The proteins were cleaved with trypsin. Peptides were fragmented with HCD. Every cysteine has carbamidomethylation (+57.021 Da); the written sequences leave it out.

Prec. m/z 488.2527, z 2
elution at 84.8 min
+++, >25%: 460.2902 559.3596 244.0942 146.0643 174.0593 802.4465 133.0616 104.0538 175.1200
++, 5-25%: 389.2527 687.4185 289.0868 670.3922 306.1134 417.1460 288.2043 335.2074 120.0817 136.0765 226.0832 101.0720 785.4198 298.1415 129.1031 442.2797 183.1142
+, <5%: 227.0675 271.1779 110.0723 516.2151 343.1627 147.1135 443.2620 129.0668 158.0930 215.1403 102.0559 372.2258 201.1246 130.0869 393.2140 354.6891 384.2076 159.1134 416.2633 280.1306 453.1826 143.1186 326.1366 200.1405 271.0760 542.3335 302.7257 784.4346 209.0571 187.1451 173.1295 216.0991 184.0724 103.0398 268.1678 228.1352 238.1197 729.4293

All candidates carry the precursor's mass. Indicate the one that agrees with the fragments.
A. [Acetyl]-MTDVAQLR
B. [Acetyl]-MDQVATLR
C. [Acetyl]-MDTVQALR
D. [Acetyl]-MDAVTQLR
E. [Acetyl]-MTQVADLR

B, peptide [Acetyl]-MDQVATLR.

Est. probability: 99%
Identified fragments:
mz,ion
460.2902,y4
559.3596,y5
244.0942,int(DQ)
146.0643,a1
174.0593,b1
802.4465,y7
104.0538,immonium M
175.1200,y1
389.2527,y3
687.4185,y6
289.0868,b2
670.3922,y6-NH3
417.1460,b3
288.2043,y2
335.2074,y6-H2O^2
101.0720,immonium Q
785.4198,y7-NH3
442.2797,y4-H2O
271.1779,y2-NH3
516.2151,b4
343.1627,int(DQV)
443.2620,y4-NH3
158.0930,y1-NH3
215.1403,int(TL)
372.2258,y3-NH3
393.2140,y7-NH3^2
200.1405,int(QV-CO)
271.0760,b2-H2O
542.3335,y5-NH3
784.4346,y7-H2O
187.1451,int(TL-CO)
216.0991,int(DQ-CO)
228.1352,int(QV)